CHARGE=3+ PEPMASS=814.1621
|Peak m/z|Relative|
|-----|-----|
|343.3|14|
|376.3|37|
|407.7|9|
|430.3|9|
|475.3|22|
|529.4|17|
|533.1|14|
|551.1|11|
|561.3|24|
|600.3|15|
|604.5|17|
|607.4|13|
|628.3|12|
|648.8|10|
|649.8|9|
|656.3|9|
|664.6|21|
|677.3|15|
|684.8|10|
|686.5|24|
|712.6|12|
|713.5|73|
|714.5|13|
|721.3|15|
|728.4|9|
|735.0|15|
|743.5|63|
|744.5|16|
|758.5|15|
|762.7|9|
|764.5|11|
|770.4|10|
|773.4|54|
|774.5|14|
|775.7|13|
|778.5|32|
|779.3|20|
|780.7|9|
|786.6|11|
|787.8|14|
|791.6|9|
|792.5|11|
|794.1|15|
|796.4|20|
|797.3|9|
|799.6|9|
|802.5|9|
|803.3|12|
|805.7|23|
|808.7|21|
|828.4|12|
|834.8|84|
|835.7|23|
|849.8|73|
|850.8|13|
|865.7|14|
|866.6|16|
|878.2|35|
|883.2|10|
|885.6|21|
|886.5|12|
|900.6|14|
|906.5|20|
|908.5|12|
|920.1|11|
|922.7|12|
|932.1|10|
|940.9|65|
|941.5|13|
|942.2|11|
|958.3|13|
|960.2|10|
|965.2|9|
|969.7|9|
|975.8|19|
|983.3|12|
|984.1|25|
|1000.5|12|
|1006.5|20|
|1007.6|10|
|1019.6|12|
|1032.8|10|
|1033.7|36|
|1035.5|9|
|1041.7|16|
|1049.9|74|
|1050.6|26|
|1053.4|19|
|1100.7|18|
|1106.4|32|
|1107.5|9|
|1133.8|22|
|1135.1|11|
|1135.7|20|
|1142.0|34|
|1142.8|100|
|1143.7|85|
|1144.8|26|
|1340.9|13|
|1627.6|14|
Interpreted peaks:
y1 +K[+229.1629]: 376.3
y2 +V: 475.3
y4 +PN: 686.5
y5 +G: 743.5
y6 +K[+229.1629]: 1100.7
y7^2+ +L: 607.4
y8^2+ +N: 664.6
y9^2+ +L: 721.3
y11^2+ +LN: 834.8
y13^2+ +PD: 940.9
y15^2+ +SM: 1049.9
b1 +[+229.1629]-I: 343.3
b2 +S: 430.3
b3 +M: 561.3
b5 +PD: 773.4
b7 +LN: 1000.5
b11^2+: 849.8
b12^2+ +G: 878.2
y5 M+1: 744.5
b5 M+1: 774.5
Sequence: [+229.1629]-ISMPDLNLNLK[+229.1629]GPNVK[+229.1629] [secure]
PTMs: a TMT 6/10/11-plex tag on the N-terminus, a TMT 6/10/11-plex tag on K11 and a TMT 6/10/11-plex tag on K16; Formula: C101[13C]12H193N24[15N]3O29S; Error: +6.3 ppm; Backbone bonds with an ion: 12 of 15; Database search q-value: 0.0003; Observed mass: 2439.464 Da

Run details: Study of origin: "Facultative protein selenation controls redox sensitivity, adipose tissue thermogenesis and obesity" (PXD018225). Sampled organism(s): Mus musculus. Cleaved with trypsin. Instrument and fragmentation method: LTQ Orbitrap Velos, CID. Low-resolution MS/MS; allow 0.5 m/z on fragment masses.